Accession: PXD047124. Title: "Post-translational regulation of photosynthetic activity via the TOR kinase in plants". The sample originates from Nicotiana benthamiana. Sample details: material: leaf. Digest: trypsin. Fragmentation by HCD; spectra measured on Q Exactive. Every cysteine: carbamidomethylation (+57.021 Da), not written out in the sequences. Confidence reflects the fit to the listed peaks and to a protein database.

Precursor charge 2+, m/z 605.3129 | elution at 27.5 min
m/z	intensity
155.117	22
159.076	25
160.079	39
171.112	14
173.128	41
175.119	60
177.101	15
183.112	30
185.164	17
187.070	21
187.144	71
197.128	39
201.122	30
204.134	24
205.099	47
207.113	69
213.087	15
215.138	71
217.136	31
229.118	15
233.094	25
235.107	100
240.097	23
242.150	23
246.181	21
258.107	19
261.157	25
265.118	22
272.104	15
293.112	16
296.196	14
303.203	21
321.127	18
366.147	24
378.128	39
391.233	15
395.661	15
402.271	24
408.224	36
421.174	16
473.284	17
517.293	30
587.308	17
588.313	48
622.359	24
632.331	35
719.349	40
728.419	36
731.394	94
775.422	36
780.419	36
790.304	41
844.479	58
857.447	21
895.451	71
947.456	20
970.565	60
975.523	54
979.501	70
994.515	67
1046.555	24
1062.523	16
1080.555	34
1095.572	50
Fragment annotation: 246.18 (y2), 402.27 (y4), 517.29 (y5), 632.33 (y6), 731.39 (y7), 844.48 (y8), 975.52 (y9), 1046.56 (y10), 235.11 (b2), 366.15 (b3), 207.11 (a2)
Candidates:
* YAMLVDDGVVK	99%
Modified residues: none | Calculated mass: 1208.6111 Da | Bond coverage: 8 of 10 | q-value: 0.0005